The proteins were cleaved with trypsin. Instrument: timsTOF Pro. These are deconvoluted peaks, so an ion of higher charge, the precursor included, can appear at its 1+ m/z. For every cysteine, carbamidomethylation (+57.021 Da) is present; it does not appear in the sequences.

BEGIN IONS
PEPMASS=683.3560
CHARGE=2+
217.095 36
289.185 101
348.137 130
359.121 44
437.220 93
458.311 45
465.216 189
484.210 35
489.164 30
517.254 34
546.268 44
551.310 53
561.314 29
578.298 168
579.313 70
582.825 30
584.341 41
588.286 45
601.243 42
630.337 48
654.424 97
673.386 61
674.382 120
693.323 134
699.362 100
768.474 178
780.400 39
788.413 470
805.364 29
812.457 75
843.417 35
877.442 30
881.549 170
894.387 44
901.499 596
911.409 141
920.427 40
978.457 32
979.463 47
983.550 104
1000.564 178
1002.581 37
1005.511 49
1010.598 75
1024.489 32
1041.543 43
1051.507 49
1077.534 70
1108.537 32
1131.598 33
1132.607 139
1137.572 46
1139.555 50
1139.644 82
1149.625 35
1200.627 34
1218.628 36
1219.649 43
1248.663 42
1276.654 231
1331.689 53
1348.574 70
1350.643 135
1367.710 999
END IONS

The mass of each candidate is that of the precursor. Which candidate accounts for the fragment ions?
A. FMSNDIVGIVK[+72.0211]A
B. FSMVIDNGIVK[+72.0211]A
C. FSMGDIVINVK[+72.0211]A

Candidate B.

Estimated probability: 90%
Identified fragments: 901.499 (y8) | 788.413 (y7) | 1276.654 (b11) | 465.216 (b4) | 1000.564 (y9) | 578.298 (b5) | 693.323 (b6) | 348.137 (b3-18) | 437.220 (a4) | 673.386 (y6) | 1248.663 (a11) | 1218.628 (y11) | 217.095 (b2-18) | 1200.627 (y11-18) | 1131.598 (y10)